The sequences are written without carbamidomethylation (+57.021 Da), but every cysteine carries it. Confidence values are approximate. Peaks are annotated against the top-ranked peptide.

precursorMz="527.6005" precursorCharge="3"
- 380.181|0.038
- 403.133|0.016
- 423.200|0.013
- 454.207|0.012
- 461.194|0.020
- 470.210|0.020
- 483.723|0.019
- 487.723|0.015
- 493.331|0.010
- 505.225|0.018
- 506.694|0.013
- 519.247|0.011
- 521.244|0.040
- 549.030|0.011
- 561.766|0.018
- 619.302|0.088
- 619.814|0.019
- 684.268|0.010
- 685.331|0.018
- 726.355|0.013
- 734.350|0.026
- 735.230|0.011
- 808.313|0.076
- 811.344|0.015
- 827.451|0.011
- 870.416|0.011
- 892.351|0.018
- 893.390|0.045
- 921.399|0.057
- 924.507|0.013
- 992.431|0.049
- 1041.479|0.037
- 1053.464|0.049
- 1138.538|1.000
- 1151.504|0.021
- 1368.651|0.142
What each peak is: y8 870.416 | y11 1041.479 | y11^2+ 521.244 | y12 1138.538 | y13^2+ 619.302 | y14 1368.651 | y15^2+ 734.350 | internal CGAN 403.133
Best match: LVMVPGGGHCGANIAK (prob. 0.90)
Modifications: only the fixed ones
Intensity explained: 68%
Bond coverage: 6 of 15
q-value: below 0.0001
Protein's organism: Periconia digitata
Order not fixed by the main ion series: H9-K16

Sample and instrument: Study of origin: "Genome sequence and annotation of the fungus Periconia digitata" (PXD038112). Species sampled: Periconia digitata. Recorded for this sample: strain: Y3 (CNCM I-4278); material: mycelium. Protease used: trypsin. Acquired on timsTOF Pro.